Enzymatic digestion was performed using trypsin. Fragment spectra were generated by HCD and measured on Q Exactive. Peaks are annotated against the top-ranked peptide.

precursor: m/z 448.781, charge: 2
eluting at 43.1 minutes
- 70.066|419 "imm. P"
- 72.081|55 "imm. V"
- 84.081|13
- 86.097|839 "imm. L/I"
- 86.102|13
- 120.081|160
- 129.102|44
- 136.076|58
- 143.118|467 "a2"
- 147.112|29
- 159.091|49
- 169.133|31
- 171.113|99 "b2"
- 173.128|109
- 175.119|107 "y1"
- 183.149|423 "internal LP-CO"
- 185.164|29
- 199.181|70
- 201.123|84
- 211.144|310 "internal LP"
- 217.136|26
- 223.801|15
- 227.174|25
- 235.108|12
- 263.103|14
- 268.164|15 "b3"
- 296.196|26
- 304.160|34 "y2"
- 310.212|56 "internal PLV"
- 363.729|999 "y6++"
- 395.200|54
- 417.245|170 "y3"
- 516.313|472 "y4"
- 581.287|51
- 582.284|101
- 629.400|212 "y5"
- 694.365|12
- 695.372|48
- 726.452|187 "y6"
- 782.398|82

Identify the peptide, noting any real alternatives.
1. GLPLVLER [99%]

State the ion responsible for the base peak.
The ion at m/z 363.729 is y6++, corresponding to the last 6 residues (PLVLER), charge 2+.

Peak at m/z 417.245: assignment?
The ion observed at m/z 417.245 is y3. It represents the last 3 residues (LER), charge 1+.

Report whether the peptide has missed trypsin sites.
There are none.

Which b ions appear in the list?
b2 and b3.